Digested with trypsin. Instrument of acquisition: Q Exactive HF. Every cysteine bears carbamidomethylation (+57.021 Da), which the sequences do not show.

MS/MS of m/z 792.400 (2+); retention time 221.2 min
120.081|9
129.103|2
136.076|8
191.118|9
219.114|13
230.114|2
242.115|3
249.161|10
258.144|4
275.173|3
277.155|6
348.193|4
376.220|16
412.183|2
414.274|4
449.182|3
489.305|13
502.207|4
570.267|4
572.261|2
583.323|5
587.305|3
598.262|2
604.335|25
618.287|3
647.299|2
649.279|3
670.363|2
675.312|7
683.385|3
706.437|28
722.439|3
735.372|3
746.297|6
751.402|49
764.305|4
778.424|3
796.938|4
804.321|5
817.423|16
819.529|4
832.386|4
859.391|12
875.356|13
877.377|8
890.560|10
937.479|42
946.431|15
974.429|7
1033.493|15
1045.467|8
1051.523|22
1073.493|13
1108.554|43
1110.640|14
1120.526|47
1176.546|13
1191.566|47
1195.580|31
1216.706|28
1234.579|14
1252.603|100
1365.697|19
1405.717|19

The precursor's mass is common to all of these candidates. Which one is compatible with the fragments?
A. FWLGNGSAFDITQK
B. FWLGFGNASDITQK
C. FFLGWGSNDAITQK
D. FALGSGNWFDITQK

D, namely FALGSGNWFDITQK.

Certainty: 99%
Identified fragments: 275.173 (y2 +QK) | 376.220 (y3 +T) | 489.305 (y4 +I) | 604.335 (y5 +D) | 751.402 (y6 +F) | 937.479 (y7 +W) | 1051.523 (y8 +N) | 1108.554 (y9 +G) | 1195.580 (y10 +S) | 1252.603 (y11 +G) | 1365.697 (y12 +L) | 219.114 (b2 +FA) | 129.103 (y1-H2O) | 258.144 (y2-NH3) | 587.305 (y5-NH3) | 1234.579 (y11-H2O) | 618.287 (y11-NH3^2+) | 191.118 (a2) | 230.114 (TQ internal) | 449.182 (WFD internal) | 120.081 (immonium F)
Probable second peptide in the scan: YLALESMCTLASSEFSHEAVK (3+, m/z 791.71): 277.155 (b2) | 348.193 (b3) | 583.323 (y5) | 817.423 (y7) | 1033.493 (y9) | 1120.526 (y10) | 1191.566 (y11)